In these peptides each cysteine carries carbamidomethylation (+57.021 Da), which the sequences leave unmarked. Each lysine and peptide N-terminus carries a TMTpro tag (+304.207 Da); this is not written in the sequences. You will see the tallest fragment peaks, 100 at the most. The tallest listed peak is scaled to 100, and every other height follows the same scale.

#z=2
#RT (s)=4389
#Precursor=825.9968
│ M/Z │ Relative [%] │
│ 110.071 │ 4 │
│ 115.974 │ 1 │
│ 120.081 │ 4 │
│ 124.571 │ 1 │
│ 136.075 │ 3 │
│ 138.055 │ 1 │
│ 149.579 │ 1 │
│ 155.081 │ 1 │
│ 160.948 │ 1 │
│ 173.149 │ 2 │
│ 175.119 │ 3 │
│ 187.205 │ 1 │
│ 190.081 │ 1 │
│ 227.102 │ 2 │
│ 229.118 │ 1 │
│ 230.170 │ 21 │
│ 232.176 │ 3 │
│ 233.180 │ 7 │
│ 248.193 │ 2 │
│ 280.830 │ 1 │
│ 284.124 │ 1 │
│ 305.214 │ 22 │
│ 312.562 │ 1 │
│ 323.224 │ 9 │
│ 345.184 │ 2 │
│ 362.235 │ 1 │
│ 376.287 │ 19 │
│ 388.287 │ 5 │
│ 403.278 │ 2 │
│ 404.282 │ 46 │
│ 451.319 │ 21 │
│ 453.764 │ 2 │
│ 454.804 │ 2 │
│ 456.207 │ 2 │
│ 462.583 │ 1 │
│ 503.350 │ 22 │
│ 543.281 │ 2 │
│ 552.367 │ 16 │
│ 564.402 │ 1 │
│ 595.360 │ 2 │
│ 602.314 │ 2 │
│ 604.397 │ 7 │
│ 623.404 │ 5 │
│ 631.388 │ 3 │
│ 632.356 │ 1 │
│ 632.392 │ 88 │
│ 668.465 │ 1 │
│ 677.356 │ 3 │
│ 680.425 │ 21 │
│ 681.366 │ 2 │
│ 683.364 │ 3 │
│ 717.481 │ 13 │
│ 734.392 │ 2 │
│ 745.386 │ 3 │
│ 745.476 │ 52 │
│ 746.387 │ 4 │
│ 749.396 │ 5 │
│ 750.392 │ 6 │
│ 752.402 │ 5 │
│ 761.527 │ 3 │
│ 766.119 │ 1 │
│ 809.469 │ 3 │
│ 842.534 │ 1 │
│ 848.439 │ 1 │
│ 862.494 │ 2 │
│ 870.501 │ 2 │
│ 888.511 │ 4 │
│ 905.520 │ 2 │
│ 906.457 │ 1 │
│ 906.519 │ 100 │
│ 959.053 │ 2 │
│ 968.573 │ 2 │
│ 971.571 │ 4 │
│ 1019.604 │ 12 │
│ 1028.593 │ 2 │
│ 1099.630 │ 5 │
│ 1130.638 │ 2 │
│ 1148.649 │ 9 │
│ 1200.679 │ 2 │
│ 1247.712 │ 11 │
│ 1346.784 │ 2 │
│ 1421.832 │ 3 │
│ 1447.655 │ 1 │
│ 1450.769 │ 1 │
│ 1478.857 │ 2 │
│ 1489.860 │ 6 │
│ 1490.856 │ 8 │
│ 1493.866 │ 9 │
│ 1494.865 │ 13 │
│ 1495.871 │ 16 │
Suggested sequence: VVEIPEGATK [0.99]
Mods: only the fixed ones | Elemental formula: C62[13C]14H129N13[15N]4O22 | Mass error: -3.6 ppm | Matched intensity: 70% | Cleavages seen: 9 of 9 | Observed mass: 1649.979 Da | Order not shown by the fragments: none
Assigned peaks:
  227.102 PE internal
  229.118 VE internal
  284.124 PEG internal
  305.214 tag ion
  376.287 a1
  404.282 b1
  451.319 y1
  453.764 y6²⁺
  456.207 PEGAT internal
  503.350 b2
  552.367 y2
  604.397 a3
  623.404 y3
  632.392 b3
  680.425 y4
  717.481 a4
  745.476 b4
  809.469 y5
  842.534 b5
  888.511 y6-H2O
  906.519 y6
  971.571 b6
  1019.604 y7
  1028.593 b7
  1099.630 b8
  1130.638 y8-H2O
  1148.649 y8
  1200.679 b9
  1247.712 y9

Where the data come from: The sample originates from Homo sapiens. Proteins were proteolysed with trypsin. The measurements used Orbitrap Exploris 480 as the mass spectrometer and HCD for fragmentation.